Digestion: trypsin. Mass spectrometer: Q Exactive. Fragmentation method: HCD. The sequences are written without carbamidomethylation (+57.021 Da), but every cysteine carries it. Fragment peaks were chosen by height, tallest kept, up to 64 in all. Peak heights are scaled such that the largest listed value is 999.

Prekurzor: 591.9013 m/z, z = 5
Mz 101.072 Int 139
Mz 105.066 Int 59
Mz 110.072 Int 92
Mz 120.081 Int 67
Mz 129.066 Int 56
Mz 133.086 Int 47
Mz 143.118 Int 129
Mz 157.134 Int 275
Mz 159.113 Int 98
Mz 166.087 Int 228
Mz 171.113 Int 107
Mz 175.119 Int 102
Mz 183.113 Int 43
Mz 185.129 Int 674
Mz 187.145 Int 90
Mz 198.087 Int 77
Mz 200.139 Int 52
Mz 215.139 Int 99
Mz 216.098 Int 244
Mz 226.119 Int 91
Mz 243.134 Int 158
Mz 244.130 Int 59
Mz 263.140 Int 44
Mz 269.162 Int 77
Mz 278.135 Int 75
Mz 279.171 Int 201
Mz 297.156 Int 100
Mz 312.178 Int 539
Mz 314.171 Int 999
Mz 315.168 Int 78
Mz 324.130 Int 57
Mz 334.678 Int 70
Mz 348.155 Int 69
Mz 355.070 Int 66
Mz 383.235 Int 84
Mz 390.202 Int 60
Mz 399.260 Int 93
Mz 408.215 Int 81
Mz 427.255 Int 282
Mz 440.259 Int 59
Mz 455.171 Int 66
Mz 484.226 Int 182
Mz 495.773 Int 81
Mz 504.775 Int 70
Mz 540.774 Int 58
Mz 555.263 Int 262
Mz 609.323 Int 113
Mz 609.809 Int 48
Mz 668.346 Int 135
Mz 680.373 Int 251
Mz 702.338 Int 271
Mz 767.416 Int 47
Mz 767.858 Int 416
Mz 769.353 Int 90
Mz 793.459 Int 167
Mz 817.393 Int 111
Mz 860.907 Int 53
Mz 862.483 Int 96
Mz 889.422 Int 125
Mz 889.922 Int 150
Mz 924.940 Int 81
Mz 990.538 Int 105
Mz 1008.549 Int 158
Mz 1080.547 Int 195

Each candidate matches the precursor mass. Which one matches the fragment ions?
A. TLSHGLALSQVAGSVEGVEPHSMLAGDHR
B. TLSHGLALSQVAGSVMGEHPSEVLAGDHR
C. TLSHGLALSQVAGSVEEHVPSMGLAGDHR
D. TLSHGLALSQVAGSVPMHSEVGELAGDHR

Best fit: B
A count of matched b and y ions gives 17 for A, 21 for B, 17 for C and 17 for D.

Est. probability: 99%
Ions assigned:
Q immonium 101.07
H immonium 110.07
AG internal 129.07
GL-CO internal 143.12
LA-CO internal 157.13
GL internal 171.11
y1 175.12
LA internal 185.13
a2 187.15
SQ-H2O internal 198.09
b2 215.14
SQ internal 216.10
GSV-H2O internal 226.12
GSV internal 244.13
y5^2 278.14
SQV-H2O internal 297.16
y2 312.18
SQV internal 315.17
GEH internal 324.13
y6^2 334.68
MGEH internal 455.17
y4 484.23
b10-H2O^2 495.77
b10^2 504.78
y10^2 540.77
y5 555.26
y6 668.35
b7 680.37
y13^2 702.34
y7 767.42
y14^2 767.86
b8 793.46
y15^2 817.39
y16^2 860.91
b9-H2O 862.48
y17^2 889.42
y17^2 iso1 889.92
y18^2 924.94
b10-H2O 990.54
b10 1008.55
y10 1080.55